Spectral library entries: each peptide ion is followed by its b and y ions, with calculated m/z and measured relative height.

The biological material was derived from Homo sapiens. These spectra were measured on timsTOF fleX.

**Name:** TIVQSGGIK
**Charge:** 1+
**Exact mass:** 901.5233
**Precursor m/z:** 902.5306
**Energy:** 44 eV
No. | Mass | Relative % | Ion
1 | 374.240 | 100 | y4
2 | 442.266 | 51 | b4
3 | 461.272 | 65 | y5
4 | 529.298 | 58 | b5
5 | 589.330 | 67 | y6
6 | 643.341 | 52 | b7
7 | 688.399 | 21 | y7
8 | 756.425 | 33 | b8
9 | 801.483 | 61 | y8
END

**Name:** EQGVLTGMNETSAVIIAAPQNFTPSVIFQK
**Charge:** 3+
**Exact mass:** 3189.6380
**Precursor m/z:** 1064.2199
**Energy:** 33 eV
No. | Mass | Relative % | Ion
1 | 422.240 | 64 | y3
2 | 703.377 | 28 | y12++
3 | 738.896 | 98 | y13++
4 | 818.477 | 32 | y7
5 | 887.499 | 100 | y16++
6 | 919.525 | 28 | y8
7 | 1643.831 | 10 | b16
END

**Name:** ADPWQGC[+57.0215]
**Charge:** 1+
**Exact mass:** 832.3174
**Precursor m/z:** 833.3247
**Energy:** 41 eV
No. | Mass | Relative % | Ion
1 | 364.129 | 10 | y3
2 | 470.203 | 51 | b4
3 | 598.262 | 38 | b5
4 | 647.261 | 100 | y5
5 | 655.283 | 36 | b6
END

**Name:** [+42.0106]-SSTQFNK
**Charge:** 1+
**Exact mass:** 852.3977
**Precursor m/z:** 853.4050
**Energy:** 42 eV
No. | Mass | Relative % | Ion
1 | 261.156 | 96 | y2
2 | 318.130 | 100 | b3
3 | 408.224 | 80 | y3
4 | 446.188 | 76 | b4
5 | 536.283 | 60 | y4
6 | 593.257 | 70 | b5
7 | 637.330 | 80 | y5
8 | 707.299 | 58 | b6
9 | 724.362 | 54 | y6
END

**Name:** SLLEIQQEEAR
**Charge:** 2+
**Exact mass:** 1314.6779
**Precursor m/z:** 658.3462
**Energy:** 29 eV
No. | Mass | Relative % | Ion
1 | 246.156 | 46 | y2
2 | 375.199 | 47 | y3
3 | 443.250 | 100 | b4
4 | 504.241 | 59 | y4
5 | 556.334 | 9 | b5
6 | 632.300 | 60 | y5
7 | 760.358 | 74 | y6
8 | 873.442 | 36 | y7
9 | 1002.485 | 14 | y8
10 | 1115.569 | 47 | y9
END

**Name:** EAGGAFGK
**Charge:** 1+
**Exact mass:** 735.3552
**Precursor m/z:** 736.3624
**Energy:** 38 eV
No. | Mass | Relative % | Ion
1 | 351.203 | 68 | y3
2 | 386.167 | 46 | b5
3 | 422.240 | 40 | y4
4 | 479.261 | 21 | y5
5 | 533.235 | 23 | b6
6 | 536.283 | 100 | y6
7 | 590.257 | 16 | b7
8 | 607.320 | 41 | y7
END

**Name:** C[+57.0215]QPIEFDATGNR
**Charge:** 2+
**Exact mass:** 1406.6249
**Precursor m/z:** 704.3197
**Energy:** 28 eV
No. | Mass | Relative % | Ion
1 | 289.096 | 55 | b2
2 | 499.233 | 68 | b4
3 | 628.276 | 40 | b5
4 | 775.344 | 100 | b6
5 | 780.363 | 43 | y7
6 | 890.371 | 8 | b7
7 | 909.406 | 39 | y8
8 | 1022.490 | 24 | y9
9 | 1119.543 | 16 | y10
END

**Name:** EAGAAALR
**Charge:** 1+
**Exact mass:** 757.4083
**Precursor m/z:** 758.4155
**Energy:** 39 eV
No. | Mass | Relative % | Ion
1 | 400.183 | 34 | b5
2 | 430.277 | 100 | y4
3 | 471.220 | 53 | b6
4 | 558.336 | 45 | y6
5 | 584.304 | 57 | b7
END

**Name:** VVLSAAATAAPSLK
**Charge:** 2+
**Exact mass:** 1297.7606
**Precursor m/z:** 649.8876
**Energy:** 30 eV
No. | Mass | Relative % | Ion
1 | 399.260 | 98 | b4
2 | 829.478 | 100 | y9
3 | 900.515 | 75 | y10
4 | 987.547 | 29 | y11
5 | 1100.631 | 92 | y12
END

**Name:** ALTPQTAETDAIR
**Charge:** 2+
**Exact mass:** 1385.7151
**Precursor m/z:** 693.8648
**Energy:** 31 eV
No. | Mass | Relative % | Ion
1 | 286.176 | 49 | b3
2 | 575.315 | 100 | y5
3 | 683.372 | 30 | b7
4 | 704.357 | 21 | y6
5 | 775.394 | 39 | y7
6 | 876.442 | 34 | y8
7 | 1004.501 | 34 | y9
8 | 1101.553 | 30 | y10
9 | 1202.601 | 16 | y11
END

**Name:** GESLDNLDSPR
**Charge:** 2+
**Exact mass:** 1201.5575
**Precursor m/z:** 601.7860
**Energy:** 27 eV
No. | Mass | Relative % | Ion
1 | 359.204 | 79 | y3
2 | 474.231 | 97 | y4
3 | 587.315 | 100 | y5
4 | 701.358 | 41 | y6
5 | 816.385 | 52 | y7
6 | 1016.501 | 14 | y9
END

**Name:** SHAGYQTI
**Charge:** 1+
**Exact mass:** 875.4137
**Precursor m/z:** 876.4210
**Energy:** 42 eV
No. | Mass | Relative % | Ion
1 | 296.135 | 73 | b3
2 | 353.157 | 100 | b4
3 | 361.208 | 27 | y3
4 | 516.220 | 24 | b5
5 | 581.293 | 51 | y5
6 | 644.279 | 12 | b6
7 | 652.330 | 71 | y6
8 | 745.326 | 72 | b7
9 | 789.389 | 50 | y7
END

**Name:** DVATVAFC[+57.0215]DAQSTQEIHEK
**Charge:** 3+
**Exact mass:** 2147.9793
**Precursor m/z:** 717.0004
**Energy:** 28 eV
No. | Mass | Relative % | Ion
1 | 286.140 | 30 | b3
2 | 387.187 | 53 | b4
3 | 413.214 | 60 | y3
4 | 486.256 | 43 | b5
5 | 557.293 | 36 | b6
6 | 643.305 | 27 | y11++
7 | 704.361 | 32 | b7
8 | 723.320 | 53 | y12++
9 | 783.400 | 32 | y6
10 | 796.854 | 100 | y13++
11 | 832.373 | 65 | y14++
12 | 881.907 | 47 | y15++
13 | 884.447 | 28 | y7
14 | 932.431 | 68 | y16++
15 | 967.949 | 27 | y17++
16 | 971.479 | 18 | y8
17 | 1099.538 | 32 | y9
END